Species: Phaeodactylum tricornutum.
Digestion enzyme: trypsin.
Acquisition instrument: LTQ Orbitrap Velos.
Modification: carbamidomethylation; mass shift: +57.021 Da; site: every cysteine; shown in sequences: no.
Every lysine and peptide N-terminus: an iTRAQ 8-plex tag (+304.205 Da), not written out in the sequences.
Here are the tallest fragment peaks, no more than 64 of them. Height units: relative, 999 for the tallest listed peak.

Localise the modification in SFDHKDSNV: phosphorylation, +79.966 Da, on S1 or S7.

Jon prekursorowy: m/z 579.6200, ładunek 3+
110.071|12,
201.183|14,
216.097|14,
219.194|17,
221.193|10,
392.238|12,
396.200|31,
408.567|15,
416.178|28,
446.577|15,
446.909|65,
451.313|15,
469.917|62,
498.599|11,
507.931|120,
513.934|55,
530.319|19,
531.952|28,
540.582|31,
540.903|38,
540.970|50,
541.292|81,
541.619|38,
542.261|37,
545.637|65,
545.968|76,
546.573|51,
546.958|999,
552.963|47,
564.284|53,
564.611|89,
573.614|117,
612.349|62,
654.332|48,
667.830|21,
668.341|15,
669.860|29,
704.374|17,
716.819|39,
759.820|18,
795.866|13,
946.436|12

The modified site is S7, giving SFDHKDS(+79.97)NV. Take y6++ at 542.261, b5++ at 612.349 and b3+ at 654.332: this evidence fits S7 and not S1.

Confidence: almost certain
Annotation: 110.07 imm(H) | 392.24 b1+ | 396.20 b4++ | 416.18 y4-H3PO4+ | 542.26 y6++ | 546.96 parent-H3PO4+++ | 573.61 parent-H2O+++ | 612.35 b5++ | 654.33 b3+ | 669.86 b6++ | 704.37 b7-H3PO4++ | 946.44 y5+